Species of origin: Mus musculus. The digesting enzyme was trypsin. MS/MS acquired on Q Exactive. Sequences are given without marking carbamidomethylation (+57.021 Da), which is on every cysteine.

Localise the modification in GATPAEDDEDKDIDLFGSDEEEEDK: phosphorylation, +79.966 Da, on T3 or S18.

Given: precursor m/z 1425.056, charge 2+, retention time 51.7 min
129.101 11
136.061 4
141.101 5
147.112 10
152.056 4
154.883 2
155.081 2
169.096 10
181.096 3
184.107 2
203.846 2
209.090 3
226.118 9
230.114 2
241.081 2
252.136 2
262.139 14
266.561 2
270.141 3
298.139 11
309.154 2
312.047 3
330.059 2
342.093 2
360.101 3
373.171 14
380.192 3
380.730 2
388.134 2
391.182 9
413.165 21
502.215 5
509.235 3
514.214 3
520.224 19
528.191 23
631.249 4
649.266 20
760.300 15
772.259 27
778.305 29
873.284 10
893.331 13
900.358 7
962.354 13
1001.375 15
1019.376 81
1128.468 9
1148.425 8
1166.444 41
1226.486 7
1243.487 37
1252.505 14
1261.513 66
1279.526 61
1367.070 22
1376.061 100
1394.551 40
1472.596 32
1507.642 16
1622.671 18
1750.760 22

S18 bears the modification, and the peptide is GATPAEDDEDKDIDLFGS[Phospho]DEEEEDK. For b3 at 230.114, b10 at 1001.375 and b14 at 1472.596, S18 gives a match and placement on T3 gives none.

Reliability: 0.99
Assigned peaks:
1376.061  parent-H3PO4^2+
1019.376  y9-H3PO4
1261.513  y22-H3PO4^2+
1279.526  y11-H3PO4
1166.444  y10-H3PO4
1394.551  y12-H3PO4
1472.596  b14
778.305  y6
528.191  int. PAEDD
1750.760  y15-H3PO4
413.165  int. PAED
649.266  y5
520.224  y4
1622.671  y14-H3PO4
1507.642  y13-H3PO4
760.300  y6-H2O
1001.375  b10
373.171  y3-H2O
262.139  y2
893.331  y7
962.354  y8-H3PO4
129.101  y1-H2O
298.139  int. PAE
169.096  int. PA
147.112  y1
391.182  y3
1226.486  b12-H2O
141.101  int. PA-CO
502.215  y4-H2O
631.249  y5-H2O
380.192  b5-H2O
360.101  int. EDD
509.235  b6-H2O
309.154  b4-H2O
342.093  int. EDD-H2O
230.114  b3
388.134  int. EEE